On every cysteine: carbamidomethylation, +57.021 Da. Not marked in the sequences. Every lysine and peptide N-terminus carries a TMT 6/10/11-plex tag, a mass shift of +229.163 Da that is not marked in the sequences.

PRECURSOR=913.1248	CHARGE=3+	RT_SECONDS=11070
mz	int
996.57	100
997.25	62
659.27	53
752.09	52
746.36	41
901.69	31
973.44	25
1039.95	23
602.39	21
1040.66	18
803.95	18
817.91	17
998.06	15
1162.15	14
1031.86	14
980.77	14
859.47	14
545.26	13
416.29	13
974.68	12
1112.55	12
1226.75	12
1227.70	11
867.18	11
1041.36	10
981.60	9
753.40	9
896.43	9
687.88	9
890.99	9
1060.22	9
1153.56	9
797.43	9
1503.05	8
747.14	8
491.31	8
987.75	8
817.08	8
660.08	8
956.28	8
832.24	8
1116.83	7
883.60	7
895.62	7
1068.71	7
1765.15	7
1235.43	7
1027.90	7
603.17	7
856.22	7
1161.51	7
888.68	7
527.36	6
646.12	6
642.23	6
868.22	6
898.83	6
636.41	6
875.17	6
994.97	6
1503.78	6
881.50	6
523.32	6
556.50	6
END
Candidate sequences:
#1 PLNLEALMDFEMMNLSGGELQR (confidence 0.99)
Elemental formula: C115[13C]4H194N29[15N]O37S3
Explained intensity: 50%
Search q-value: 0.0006
Neutral mass: 2736.353 Da
Labelled peaks:
- y(3), 416.29
- y(4)-H2O, 527.36
- y(4), 545.26
- y(5), 602.39
- y(6)-NH3, 642.23
- y(6), 659.27
- y(6) M+1, 660.08
- y(7), 746.36
- b(11)++, 752.09
- b(12)++, 817.91
- y(8), 859.47
- y(9), 973.44
- b(7), 980.77
- b(7) M+1, 981.60
- b(15)++, 996.57
- b(16)++, 1039.95
- b(17)++, 1068.71
- b(19)++, 1161.51
- b(9), 1226.75
- b(9) M+1, 1227.70
- y(11), 1235.43

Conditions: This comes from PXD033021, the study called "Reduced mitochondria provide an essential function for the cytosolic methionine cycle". Sample origin: Paratrimastix pyriformis. Sample conditions: material: cells; tmt channels: differential centrifugation subcellular fractions (LOPIT). Proteins were cut into peptides with trypsin. Note that the data were acquired on Orbitrap Fusion with CID fragmentation. Low-resolution MS/MS; allow 0.5 m/z on fragment masses.